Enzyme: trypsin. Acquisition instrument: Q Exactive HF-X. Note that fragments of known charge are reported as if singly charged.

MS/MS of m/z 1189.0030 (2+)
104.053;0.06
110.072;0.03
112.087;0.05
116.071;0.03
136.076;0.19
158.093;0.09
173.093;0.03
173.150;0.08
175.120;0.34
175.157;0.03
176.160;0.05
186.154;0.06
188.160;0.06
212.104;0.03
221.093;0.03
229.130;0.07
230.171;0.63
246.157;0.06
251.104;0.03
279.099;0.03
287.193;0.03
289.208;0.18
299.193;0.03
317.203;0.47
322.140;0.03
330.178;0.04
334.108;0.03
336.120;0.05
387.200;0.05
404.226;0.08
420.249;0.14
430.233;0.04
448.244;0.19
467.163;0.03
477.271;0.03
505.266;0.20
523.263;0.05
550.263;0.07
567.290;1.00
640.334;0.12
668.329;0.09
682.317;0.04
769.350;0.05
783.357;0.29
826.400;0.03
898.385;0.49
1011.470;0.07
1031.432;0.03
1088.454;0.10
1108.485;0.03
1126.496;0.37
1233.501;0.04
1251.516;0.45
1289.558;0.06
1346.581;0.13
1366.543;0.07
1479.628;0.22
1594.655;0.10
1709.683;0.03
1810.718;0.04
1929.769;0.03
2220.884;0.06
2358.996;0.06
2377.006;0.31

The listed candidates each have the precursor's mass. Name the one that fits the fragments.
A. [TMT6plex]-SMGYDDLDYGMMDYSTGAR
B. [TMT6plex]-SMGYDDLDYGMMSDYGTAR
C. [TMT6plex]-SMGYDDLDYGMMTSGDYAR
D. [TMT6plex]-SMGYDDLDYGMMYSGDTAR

Option B, [TMT6plex]-SMGYDDLDYGMMSDYGTAR. Matched b and y ions stand at 22 for A, 25 for B, 21 for C and 21 for D.

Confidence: firm
Explained peaks: 104.053 immonium M | 112.087 immonium R-17 | 136.076 immonium Y | 158.093 y1-17 | 173.093 internal TA | 175.120 y1 | 221.093 internal GY | 229.130 y2-17 | 230.171 cleaved tag | 246.157 y2 | 251.104 internal YD-28 | 279.099 internal YD | 289.208 a1 | 317.203 b1 | 322.140 internal YGT | 330.178 y3-17 | 334.108 internal MSD | 336.120 internal GYD | 387.200 y4-17 | 404.226 y4 | 420.249 a2 | 430.233 b2-18 | 448.244 b2 | 467.163 internal MGYD | 477.271 a3 | 505.266 b3 | 550.263 y5-17 | 567.290 y5 | 640.334 a4 | 668.329 b4 | 682.317 y6 | 769.350 y7 | 783.357 b5 | 898.385 b6 | 1011.470 b7 | 1031.432 y9 | 1088.454 y10 | 1108.485 b8-18 | 1126.496 b8 | 1233.501 y11-18 | 1251.516 y11 | 1289.558 b9 | 1346.581 b10 | 1366.543 y12 | 1479.628 y13 | 1594.655 y14 | 1709.683 y15 | 1810.718 b14 | 1929.769 y17 | 2377.006 prec